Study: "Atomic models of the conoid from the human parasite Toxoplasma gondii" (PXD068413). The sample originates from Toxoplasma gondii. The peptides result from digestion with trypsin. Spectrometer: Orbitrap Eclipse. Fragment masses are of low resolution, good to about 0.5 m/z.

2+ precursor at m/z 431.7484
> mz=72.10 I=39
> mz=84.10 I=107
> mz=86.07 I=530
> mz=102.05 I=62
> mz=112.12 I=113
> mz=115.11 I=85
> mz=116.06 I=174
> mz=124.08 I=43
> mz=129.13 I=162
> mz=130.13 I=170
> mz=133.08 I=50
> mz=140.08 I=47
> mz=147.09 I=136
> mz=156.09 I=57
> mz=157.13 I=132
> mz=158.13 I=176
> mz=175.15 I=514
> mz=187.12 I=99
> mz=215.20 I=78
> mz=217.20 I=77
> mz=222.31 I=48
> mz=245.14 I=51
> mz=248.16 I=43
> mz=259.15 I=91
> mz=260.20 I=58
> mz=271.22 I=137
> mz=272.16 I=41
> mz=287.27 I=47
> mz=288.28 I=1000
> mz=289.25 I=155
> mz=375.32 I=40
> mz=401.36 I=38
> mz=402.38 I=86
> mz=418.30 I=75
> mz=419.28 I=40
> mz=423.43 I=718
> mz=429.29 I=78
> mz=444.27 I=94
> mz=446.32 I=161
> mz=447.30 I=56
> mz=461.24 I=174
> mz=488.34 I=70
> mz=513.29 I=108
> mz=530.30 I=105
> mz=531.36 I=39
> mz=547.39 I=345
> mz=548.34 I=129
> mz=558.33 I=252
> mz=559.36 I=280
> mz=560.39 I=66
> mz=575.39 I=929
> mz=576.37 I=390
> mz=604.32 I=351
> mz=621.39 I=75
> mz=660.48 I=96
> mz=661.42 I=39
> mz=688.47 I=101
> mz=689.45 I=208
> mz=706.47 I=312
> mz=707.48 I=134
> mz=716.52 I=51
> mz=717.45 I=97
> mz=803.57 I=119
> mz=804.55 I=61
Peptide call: RFAAEIR 99%
Mods: none
Formula: C38H63N13O10
Precursor error: +0.2 ppm
Matched intensity: 57%
Cleavages seen: 6 of 6
Source protein: Ribosomal protein RPL4 (RPL4, S8ESF3)
Protein positions: 409-415
Neutral mass: 861.482 Da
Stretches of unproven order: none
Assignments:
mz,ion
175.15,y1
288.28,y2
488.34,y4
559.36,y5
706.47,y6
375.32,b3
446.32,b4
575.39,b5
688.47,b6
157.13,y1-H2O
158.13,y1-NH3
689.45,y6-NH3
287.27,b2-NH3
429.29,b4-NH3
558.33,b5-NH3
129.13,a1
418.30,a4
660.48,a6
271.22,y2-NH3 or y5-H2O++
86.07,immonium L/I
447.30,b4 M+1
560.39,y5 M+1
576.37,b5 M+1
707.48,y6 M+1